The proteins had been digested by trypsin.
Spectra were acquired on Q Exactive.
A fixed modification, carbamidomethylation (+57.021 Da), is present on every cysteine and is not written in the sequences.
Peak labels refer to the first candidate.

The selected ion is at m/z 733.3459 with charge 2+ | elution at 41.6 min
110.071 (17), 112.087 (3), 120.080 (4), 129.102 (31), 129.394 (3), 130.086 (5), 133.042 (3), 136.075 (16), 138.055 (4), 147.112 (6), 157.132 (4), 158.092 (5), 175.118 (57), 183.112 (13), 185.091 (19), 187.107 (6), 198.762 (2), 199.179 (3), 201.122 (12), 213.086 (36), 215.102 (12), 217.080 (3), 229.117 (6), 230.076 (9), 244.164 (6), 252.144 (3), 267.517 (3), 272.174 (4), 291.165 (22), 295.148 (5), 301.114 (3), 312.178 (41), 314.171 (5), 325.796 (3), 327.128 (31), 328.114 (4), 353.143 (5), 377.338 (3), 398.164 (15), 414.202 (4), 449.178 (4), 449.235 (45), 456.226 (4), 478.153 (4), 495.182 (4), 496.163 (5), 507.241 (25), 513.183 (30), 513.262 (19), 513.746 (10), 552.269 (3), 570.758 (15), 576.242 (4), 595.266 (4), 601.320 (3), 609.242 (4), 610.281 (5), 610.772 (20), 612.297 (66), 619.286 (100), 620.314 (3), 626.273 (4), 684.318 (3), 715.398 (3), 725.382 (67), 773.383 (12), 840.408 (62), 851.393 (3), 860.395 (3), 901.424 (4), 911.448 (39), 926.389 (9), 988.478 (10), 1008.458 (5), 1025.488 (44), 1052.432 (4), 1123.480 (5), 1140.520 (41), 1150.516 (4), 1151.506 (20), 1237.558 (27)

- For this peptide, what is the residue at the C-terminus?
  Arginine, R.

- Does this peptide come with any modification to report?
  None to report.

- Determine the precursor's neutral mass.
  Mass (neutral) 1464.677 Da, computed as (m/z − 1.00728) × 2.

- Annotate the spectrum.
  y1 +R (175.118) | y2 +H (312.178) | y3 +H (449.235) | y4 +Y (612.297) | y5 +I (725.382) | y6 +D (840.408) | y7 +A (911.448) | y7^2 (456.226) | y8 +N (1025.488) | y9 +D (1140.520) | y9^2 (570.758) | y10 +P (1237.558) | y10^2 (619.286) | b2 +LD (229.117) | b6 (626.273) | y1-NH3 (158.092) | y2-NH3 (295.148) | y4-NH3 (595.266) | y8-NH3 (1008.458) | y9-NH3 (1123.480) | y10-H2O^2 (610.281) | y10-NH3^2 (610.772) | b6-NH3 (609.242) | a2 (201.122) | int(DP-CO) (185.091) | int(DP) (213.086) | int(DN) (230.076) | int(DNA) (301.114) | int(PDN) (327.128) | int(DPD) (328.114) | int(PDNA) (398.164) | imm H (110.071) | imm R-NH3 (112.087) | imm Y (136.075)

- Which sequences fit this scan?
  LDPDNADIYHHR (near certain)